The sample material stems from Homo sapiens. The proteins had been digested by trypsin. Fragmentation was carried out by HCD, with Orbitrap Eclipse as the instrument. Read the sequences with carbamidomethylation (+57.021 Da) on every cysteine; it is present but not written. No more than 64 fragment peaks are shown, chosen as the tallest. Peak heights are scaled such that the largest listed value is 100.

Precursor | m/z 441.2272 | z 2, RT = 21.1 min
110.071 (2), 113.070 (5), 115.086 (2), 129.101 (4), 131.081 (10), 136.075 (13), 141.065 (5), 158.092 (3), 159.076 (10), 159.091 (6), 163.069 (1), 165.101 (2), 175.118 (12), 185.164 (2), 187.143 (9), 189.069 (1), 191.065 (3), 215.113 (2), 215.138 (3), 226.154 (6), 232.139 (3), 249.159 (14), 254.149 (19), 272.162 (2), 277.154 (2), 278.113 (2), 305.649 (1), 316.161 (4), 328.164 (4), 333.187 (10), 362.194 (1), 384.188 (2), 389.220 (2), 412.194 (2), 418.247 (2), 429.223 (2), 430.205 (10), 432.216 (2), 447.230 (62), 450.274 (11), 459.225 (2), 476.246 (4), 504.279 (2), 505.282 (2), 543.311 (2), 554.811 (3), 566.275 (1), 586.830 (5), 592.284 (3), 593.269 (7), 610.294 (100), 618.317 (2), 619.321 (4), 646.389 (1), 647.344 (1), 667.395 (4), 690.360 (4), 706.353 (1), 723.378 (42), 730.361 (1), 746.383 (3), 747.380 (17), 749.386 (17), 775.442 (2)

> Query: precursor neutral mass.
The expression (m/z − 1.00728) × 2 evaluates to 880.440 Da.

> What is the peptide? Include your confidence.
1. GTLYNTGR 99%

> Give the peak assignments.
175.12 = y1, 232.14 = y2, 333.19 = y3, 447.23 = y4, 610.29 = y5, 305.65 = y5++, 723.38 = y6, 362.19 = y6++, 159.08 = b2, 272.16 = b3, 158.09 = y1-NH3, 215.11 = y2-NH3, 316.16 = y3-NH3, 429.22 = y4-H2O, 430.21 = y4-NH3, 592.28 = y5-H2O, 593.27 = y5-NH3, 706.35 = y6-NH3, 141.07 = b2-H2O, 254.15 = b3-H2O, 131.08 = a2, 432.22 = p-H2O++, 187.14 = internal-TL-CO, 215.14 = internal-TL, 249.16 = internal-LY-CO, 277.15 = internal-LY, 278.11 = internal-YN, 136.08 = immonium Y

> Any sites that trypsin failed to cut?
None were missed.

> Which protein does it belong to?
Carbonic anhydrase-related protein 11 (CA11, O75493), residues 98 to 105.

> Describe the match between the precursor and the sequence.
The error is -0.5 ppm relative to the theoretical m/z of 441.2274.